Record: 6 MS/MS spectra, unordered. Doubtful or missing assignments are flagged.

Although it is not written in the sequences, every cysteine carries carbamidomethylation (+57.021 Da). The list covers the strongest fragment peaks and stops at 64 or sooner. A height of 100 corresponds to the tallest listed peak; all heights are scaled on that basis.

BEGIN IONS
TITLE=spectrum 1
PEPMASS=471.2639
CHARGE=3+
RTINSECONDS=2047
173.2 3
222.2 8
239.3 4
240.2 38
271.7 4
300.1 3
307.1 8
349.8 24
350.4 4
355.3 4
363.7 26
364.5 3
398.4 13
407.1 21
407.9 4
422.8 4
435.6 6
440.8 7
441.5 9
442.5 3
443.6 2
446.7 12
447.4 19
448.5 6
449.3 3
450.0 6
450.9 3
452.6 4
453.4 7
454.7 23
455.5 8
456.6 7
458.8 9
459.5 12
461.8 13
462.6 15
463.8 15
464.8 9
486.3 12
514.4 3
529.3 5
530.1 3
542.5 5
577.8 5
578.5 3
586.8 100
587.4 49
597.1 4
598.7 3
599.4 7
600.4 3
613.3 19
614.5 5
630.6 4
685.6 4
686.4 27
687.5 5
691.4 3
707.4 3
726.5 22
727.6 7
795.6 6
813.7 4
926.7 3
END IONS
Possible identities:
* LTGRGGGGGTVVGAPR (uncertain)
Fragment annotation: 407.1 y9^2 | 542.5 b6

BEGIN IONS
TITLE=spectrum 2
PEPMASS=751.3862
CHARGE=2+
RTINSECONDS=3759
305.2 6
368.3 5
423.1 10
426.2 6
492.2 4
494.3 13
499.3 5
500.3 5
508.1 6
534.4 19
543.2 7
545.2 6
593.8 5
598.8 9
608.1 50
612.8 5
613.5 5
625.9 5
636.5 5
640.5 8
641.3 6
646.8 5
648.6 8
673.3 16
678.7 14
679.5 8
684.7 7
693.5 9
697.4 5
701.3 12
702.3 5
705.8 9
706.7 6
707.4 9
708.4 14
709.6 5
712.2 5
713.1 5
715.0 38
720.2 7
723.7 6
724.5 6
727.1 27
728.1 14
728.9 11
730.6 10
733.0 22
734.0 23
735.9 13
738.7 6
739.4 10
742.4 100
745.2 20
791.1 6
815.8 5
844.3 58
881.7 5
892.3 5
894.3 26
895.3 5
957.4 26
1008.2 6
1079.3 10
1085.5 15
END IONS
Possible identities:
* VGMEQLVHNATFR (secure)
Monoisotopic mass: 1500.7507 Da | Explained intensity: 50% | Cleavages seen: 8 of 12 | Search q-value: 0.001
Fragment annotation: 423.1 y3 | 608.1 y5 | 745.2 y6 | 844.3 y7 | 957.4 y8 | 1085.5 y9 | 543.2 y9^2 | 673.3 y11^2 | 545.2 b5 | 894.3 b8 | 1008.2 b9 | 1079.3 b10 | 727.1 y6-H2O | 598.8 y10-H2O^2 | 742.4 prec-H2O^2 | 728.1 y6-H2O M+1 | 895.3 b8 M+1

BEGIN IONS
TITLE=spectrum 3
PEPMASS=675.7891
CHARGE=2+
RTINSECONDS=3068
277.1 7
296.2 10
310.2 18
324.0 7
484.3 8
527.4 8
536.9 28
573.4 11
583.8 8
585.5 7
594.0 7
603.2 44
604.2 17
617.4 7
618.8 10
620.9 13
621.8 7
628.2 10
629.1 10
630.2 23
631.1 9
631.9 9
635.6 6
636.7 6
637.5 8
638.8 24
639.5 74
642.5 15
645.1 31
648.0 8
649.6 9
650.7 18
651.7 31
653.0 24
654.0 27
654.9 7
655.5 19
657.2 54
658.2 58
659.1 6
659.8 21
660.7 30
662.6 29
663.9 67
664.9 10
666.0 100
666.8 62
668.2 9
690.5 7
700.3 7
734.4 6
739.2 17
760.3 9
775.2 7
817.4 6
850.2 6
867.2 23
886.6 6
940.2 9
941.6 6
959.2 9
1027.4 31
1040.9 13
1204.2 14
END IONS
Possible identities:
* CYCQAMQVYK (secure)
Monoisotopic mass: 1349.5566 Da | Explained intensity: 13% | Cleavages seen: 7 of 9 | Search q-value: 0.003
Fragment annotation: 310.2 y2 | 536.9 y4 | 668.2 y5 | 739.2 y6 | 867.2 y7 | 1027.4 y8 | 324.0 b2 | 1204.2 b9 | 850.2 y7-NH3 | 594.0 b4-H2O

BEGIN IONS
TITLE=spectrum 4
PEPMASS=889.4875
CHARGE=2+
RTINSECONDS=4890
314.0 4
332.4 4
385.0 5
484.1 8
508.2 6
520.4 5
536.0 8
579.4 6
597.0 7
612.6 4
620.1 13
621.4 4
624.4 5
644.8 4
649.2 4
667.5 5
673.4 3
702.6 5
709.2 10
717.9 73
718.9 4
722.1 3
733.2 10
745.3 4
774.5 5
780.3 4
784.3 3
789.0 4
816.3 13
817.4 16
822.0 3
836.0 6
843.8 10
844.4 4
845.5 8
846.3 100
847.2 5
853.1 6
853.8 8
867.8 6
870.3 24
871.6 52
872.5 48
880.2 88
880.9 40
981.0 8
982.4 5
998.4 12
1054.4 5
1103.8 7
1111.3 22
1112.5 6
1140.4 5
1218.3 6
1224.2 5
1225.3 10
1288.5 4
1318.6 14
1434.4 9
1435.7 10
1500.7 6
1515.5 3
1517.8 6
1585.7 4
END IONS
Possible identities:
* ETLPLLLQHLCQANK (secure)
Monoisotopic mass: 1776.9556 Da | Explained intensity: 36% | Cleavages seen: 10 of 14 | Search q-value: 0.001
Fragment annotation: 620.1 y5 | 733.2 y6 | 870.3 y7 | 998.4 y8 | 1111.3 y9 | 612.6 y10^2 | 717.9 y12^2 | 774.5 y13^2 | 780.3 b7 | 1318.6 b11 | 1517.8 b13 | 314.0 y3-H2O | 649.2 b6-H2O | 1500.7 b13-NH3 | 880.2 prec-H2O^2

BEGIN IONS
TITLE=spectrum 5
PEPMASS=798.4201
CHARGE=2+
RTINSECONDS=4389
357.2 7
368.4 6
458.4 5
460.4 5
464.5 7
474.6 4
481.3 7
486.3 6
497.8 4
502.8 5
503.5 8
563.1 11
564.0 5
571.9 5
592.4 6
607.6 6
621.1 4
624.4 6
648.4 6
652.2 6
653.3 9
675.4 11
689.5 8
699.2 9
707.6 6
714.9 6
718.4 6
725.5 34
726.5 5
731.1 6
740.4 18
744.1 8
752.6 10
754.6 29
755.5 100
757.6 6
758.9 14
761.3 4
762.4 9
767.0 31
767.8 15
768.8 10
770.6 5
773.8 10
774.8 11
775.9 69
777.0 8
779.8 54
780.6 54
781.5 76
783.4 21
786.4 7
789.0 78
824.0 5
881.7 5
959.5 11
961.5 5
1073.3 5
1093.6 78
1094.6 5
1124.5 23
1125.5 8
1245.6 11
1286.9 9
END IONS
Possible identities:
* RKRPDEVPDAGPMK (probable)
Monoisotopic mass: 1594.8250 Da | Explained intensity: 25% | Cleavages seen: 3 of 13 | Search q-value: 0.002
Fragment annotation: 653.3 b5 | 1093.6 b9 | 725.5 b13^2 | 357.2 y3-H2O | 486.3 y5-NH3 | 961.5 b8-NH3 | 754.6 a6 | 789.0 prec-H2O^2 | 1094.6 b9 M+1

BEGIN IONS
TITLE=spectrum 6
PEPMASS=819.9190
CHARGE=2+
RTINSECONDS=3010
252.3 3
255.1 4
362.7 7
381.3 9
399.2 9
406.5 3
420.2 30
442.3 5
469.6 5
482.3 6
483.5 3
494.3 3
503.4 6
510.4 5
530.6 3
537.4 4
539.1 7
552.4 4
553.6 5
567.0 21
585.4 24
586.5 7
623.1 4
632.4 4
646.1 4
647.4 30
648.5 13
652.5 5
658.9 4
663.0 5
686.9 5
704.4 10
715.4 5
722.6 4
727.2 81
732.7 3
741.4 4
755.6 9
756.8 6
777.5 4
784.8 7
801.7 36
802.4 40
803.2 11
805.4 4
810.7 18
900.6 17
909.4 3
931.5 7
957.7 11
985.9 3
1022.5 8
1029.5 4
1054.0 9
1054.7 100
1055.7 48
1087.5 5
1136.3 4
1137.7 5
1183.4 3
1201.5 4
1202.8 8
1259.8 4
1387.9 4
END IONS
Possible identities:
* EGPPGFPGPPGPPGPPGK (secure)
Monoisotopic mass: 1637.8202 Da | Explained intensity: 47% | Cleavages seen: 7 of 17 | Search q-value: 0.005
Fragment annotation: 552.4 y6 | 900.6 y10 | 957.7 y11 | 1054.7 y12 | 727.2 y16^2 | 755.6 y17^2 | 381.3 b4 | 585.4 b6 | 1087.5 b12 | 632.4 y7-NH3 | 420.2 b5-H2O | 586.5 b6 M+1 | 1055.7 y12 M+1

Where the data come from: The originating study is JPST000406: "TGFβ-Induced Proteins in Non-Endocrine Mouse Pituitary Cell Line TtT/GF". Taxon: Mus musculus. Enzyme: trypsin. Measured on LTQ Orbitrap. MS2 resolution: low (0.5 m/z tolerance).